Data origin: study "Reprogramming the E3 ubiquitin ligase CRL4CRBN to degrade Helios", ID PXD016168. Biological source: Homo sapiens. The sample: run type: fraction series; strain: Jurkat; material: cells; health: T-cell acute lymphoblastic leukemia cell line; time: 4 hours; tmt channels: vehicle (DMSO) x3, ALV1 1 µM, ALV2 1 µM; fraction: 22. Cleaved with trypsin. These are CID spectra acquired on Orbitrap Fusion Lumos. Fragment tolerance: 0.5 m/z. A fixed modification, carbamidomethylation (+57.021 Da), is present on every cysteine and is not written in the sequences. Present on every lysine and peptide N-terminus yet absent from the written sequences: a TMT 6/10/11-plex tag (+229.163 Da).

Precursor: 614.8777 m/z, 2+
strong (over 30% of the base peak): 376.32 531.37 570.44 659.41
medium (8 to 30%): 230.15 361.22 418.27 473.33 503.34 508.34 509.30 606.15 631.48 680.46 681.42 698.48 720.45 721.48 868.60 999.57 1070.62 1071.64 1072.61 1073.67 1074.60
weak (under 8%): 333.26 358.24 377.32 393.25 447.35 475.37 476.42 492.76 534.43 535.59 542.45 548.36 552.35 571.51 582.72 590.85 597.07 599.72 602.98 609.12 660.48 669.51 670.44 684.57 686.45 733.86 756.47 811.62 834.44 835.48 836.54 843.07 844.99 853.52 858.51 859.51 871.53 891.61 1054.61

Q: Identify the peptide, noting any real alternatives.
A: MGIQPPK
How sure: probable, 90%
Alternative assignments: MGLQPPK, outside chance, 5%

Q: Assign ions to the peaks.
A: 333.26 is a1 | 358.24 is y1-H2O | 361.22 is b1 | 376.32 is y1 | 377.32 is y1 isotope | 418.27 is b2 | 473.33 is y2 | 503.34 is a3 | 531.37 is b3 | 552.35 is y3-H2O | 570.44 is y3 | 571.51 is y3 isotope | 606.15 is precursor-H2O 2+ | 659.41 is b4 | 660.48 is b4 isotope | 680.46 is y4-H2O | 681.42 is y4-NH3 | 698.48 is y4 | 756.47 is b5 | 811.62 is y5 | 835.48 is b6-H2O | 836.54 is b6-NH3 | 853.52 is b6 | 868.60 is y6

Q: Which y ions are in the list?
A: y1, y2, y3, y4, y5 and y6.

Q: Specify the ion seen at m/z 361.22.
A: Peak at m/z 361.22, assigned b1: the first residue (M), charge 1+.